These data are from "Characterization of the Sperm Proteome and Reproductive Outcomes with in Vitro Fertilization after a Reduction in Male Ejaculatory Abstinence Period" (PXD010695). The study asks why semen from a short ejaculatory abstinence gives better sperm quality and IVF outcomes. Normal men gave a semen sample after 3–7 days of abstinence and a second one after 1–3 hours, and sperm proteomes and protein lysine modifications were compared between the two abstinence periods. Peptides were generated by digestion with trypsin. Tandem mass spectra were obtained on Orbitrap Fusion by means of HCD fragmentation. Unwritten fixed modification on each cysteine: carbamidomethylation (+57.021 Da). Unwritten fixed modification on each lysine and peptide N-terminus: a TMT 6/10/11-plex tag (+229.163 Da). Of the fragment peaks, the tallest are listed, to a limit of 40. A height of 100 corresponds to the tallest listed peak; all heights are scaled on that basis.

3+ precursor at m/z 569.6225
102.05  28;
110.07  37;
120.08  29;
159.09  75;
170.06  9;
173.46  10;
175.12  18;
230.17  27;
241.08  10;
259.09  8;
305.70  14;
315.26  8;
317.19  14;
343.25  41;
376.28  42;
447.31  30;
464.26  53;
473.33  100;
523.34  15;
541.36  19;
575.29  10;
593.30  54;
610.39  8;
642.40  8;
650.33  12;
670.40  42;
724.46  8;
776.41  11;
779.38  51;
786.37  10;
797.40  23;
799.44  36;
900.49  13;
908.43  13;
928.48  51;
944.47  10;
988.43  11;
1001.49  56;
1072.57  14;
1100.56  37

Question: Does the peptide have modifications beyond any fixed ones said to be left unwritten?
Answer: No, none.

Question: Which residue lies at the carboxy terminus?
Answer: Arginine, written R.

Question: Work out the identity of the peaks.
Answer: 175.12 -> y1, 317.19 -> y3, 464.26 -> y4, 593.30 -> y5, 779.38 -> y6, 908.43 -> y7, 343.25 -> b1, 541.36 -> b3, 670.40 -> b4, 799.44 -> b5, 928.48 -> b6, 575.29 -> y5-H2O, 523.34 -> b3-H2O, 315.26 -> a1, 642.40 -> a4, 900.49 -> a6, 241.08 -> internal EE-H2O, 259.09 -> internal EE, 102.05 -> imm(E), 120.08 -> imm(F), 159.09 -> imm(W), 230.17 -> whole tag

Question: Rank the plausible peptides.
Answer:
#1 LPTEEEWEFAAR (near certain)

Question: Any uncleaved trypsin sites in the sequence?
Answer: There are none.

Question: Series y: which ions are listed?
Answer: y1, y3, y4, y5, y6 and y7.

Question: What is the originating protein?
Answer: Inactive C-alpha-formylglycine-generating enzyme 2 (SUMF2, Q8NBJ7), residues 163 to 174.